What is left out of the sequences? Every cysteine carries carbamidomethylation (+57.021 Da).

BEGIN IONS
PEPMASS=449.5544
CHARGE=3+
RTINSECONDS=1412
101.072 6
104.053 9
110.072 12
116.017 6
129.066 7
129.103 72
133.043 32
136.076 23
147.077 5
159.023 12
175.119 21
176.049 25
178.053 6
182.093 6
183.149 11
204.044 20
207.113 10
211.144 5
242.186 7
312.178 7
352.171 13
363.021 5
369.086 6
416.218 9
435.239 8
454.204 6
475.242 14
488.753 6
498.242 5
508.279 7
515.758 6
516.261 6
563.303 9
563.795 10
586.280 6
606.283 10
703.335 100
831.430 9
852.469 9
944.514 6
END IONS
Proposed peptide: (carb)-CQALKPMYHR
How sure: confident
Next best: nothing close
Modifications: carbamylation on the N-terminus
Chemical formula: C57H91N19O15S2
Precursor error: +2.2 ppm
Intensity explained: 62%
Source protein: Forkhead box protein F2 (FOXF2, Q12947)
Position in protein: 200-209
Order not fixed by the main ion series: none
Fragment ions: immonium Q at 101.072; immonium M at 104.053; immonium H at 110.072; immonium C(cam) at 133.043; immonium Y at 136.076; y1 at 175.119; a1 at 176.049; b1 at 204.044; LK internal at 242.186; y2 at 312.178; y5++ at 352.171; y6++ at 416.218; y3 at 475.242; y8++ at 508.279; y9-NH3++ at 563.795; y4 at 606.283; y5 at 703.335; y6 at 831.430; y7 at 944.514

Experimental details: The sample originates from Homo sapiens. Recorded for this sample: strain: U2OS; material: cells; method: Q Exactive HF. Protein digestion was performed with trypsin. MS2 fragmentation method: HCD.